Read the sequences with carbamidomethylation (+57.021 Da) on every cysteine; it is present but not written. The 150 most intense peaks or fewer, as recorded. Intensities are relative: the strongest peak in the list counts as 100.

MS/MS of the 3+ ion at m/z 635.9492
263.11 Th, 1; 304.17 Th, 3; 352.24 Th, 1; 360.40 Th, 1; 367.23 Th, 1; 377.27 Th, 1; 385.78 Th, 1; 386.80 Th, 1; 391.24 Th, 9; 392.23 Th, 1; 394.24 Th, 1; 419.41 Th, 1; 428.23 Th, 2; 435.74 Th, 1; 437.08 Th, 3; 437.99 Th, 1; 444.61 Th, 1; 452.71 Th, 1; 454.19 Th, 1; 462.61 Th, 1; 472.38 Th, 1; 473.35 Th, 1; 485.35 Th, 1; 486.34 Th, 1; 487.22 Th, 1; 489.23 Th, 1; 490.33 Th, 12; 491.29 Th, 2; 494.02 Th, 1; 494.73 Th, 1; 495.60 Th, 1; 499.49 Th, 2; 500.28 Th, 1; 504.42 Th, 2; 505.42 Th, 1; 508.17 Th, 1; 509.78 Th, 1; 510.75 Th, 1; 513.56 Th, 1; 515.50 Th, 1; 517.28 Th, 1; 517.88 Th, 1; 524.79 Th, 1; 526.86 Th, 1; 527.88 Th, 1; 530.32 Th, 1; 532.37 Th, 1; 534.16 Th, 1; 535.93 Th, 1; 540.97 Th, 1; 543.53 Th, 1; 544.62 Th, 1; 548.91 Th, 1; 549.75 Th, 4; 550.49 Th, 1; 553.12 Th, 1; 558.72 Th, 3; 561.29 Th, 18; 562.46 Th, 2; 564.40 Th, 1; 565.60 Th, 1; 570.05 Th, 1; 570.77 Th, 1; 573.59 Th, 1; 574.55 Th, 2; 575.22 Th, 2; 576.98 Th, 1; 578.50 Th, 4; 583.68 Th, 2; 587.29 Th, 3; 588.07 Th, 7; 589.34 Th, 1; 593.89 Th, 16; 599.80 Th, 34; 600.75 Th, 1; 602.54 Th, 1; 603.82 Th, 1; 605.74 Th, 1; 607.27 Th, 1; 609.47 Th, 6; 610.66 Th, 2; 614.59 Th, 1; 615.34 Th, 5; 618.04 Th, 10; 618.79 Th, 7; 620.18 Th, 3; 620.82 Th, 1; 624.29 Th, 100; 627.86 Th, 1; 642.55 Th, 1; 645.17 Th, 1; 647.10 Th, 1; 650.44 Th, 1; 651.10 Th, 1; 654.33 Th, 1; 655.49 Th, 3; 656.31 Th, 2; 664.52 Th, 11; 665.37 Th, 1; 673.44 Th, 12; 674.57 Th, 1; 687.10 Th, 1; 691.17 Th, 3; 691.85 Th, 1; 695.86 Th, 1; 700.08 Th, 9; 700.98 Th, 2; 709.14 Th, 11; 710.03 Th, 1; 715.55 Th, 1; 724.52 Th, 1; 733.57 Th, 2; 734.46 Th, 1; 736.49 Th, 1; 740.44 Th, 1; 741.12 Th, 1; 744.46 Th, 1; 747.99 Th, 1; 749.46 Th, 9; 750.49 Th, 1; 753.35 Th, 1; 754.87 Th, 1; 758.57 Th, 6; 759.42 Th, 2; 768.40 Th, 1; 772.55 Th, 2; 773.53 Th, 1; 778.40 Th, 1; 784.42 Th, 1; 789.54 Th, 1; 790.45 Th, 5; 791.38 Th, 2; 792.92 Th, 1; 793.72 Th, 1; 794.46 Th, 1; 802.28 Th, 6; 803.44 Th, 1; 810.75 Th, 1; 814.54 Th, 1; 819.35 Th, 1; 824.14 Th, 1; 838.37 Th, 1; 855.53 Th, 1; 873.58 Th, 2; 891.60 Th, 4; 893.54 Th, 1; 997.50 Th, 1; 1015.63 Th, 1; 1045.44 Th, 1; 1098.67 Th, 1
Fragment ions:
m/z 304.17: y2
m/z 391.24: y3
m/z 392.23: y3 isotope
m/z 490.33: y4
m/z 491.29: y4 isotope
m/z 558.72: b10^2
m/z 561.29: y5
m/z 562.46: y5 isotope
m/z 587.29: b11^2
m/z 615.34: y6-NH3
m/z 664.52: b13-H2O^2
m/z 673.44: b13^2
m/z 700.08: b14-H2O^2
m/z 709.14: b14^2
m/z 733.57: y7
m/z 734.46: y7 isotope
m/z 749.46: b15-H2O^2
m/z 758.57: b15^2
m/z 790.45: y8
m/z 791.38: y8 isotope
m/z 891.60: y9
Putative IDs: {"QNHVSSDSCTGTAAVSER": "99%"}
PTMs: only the fixed ones; Chemical formula: C73H120N26O32S; Precursor error: -1.3 ppm; Cleavages seen: 7 of 17; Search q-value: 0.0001; Organism: Trypanosoma brucei; Precursor neutral mass: 1904.826 Da; Residues whose order the peaks leave open: Q1-C9, T12-A13, E17-R18

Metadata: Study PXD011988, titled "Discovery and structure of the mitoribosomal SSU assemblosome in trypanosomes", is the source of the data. organism=Trypanosoma brucei brucei TREU927. Experimental condition: strain: TREU927; material: affinity-purified mitoribosomal small subunit assembly intermediate. Proteolysis was carried out with trypsin. Instrument: LTQ Orbitrap Elite. Expect fragment mass errors of up to 0.5 m/z.